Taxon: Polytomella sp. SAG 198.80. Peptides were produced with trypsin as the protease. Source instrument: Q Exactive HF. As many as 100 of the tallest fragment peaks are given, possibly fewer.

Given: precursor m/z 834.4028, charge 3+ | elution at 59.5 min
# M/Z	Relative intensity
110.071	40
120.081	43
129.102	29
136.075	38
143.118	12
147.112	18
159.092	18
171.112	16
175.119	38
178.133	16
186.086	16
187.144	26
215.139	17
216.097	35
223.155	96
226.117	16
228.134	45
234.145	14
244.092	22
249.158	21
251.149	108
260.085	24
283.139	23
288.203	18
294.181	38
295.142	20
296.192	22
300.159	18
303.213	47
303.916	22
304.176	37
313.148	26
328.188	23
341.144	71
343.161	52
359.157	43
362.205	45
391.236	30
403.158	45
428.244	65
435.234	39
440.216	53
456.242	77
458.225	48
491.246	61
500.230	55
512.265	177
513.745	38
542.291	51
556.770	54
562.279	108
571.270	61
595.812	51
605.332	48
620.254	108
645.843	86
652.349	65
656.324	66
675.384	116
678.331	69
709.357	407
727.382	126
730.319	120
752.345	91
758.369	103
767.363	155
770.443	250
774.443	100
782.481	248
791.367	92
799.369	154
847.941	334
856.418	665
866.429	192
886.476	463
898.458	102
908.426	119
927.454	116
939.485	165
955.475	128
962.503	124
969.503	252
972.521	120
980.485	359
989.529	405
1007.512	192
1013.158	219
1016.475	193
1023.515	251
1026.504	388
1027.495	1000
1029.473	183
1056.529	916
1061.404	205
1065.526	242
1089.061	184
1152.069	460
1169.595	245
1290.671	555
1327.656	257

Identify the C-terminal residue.
Lysine (K).

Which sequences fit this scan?
DGSVVC(+57.02)GSNQGLSAISLFFAEQSK
Estimated confidence: confident

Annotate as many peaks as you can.
120.081  imm F
129.102  y1-18
147.112  y1
234.145  y2
260.085  b3
341.144  b4-18
359.157  b4
362.205  y3
440.216  b5-18
458.225  b5
491.246  y4
562.279  y5
709.357  y6
856.418  y7
969.503  y8
1056.529  y9